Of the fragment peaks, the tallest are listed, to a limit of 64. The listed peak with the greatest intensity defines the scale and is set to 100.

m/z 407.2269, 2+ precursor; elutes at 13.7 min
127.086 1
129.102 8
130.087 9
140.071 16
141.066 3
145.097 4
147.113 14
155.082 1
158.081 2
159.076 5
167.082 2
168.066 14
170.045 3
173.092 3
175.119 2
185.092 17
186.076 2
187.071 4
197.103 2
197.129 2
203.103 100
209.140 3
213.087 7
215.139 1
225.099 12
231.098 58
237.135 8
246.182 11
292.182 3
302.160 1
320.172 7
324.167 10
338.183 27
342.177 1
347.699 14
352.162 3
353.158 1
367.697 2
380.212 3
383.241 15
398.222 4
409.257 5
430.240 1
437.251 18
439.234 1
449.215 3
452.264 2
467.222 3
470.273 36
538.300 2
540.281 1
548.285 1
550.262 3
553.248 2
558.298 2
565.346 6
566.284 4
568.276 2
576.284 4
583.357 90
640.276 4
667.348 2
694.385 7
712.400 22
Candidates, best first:
1. TEISHVK | 0.99
Mass error: +0.0 ppm; Intensity explained: 80%; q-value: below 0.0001; Measured neutral mass: 812.439 Da; Residues whose order the peaks leave open: none
Identified fragments: 203.103 is a2; 583.357 is y5; 231.098 is b2; 470.273 is y4; 338.183 is int. ISH; 712.400 is y6; 437.251 is int. ISHV; 383.241 is y3; 147.113 is y1; 347.699 is y6-H2O++; 225.099 is int. SH; 246.182 is y2; 324.167 is int. SHV; 130.087 is y1-NH3; 237.135 is int. HV; 129.102 is y1-H2O; 320.172 is int. ISH-H2O; 213.087 is b2-H2O; 694.385 is y6-H2O; 565.346 is y5-H2O; 398.222 is precursor-H2O++; 209.140 is int. HV-CO; 467.222 is int. EISH; 292.182 is y5++; 550.262 is b5-H2O; 568.276 is b5; 667.348 is b6; 197.103 is int. SH-CO; 452.264 is y4-H2O; 540.281 is a5

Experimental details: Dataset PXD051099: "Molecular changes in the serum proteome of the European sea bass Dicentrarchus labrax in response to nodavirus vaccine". Taxon: Dicentrarchus labrax. The peptides result from digestion with trypsin. Instrument for these spectra: Orbitrap Exploris 480.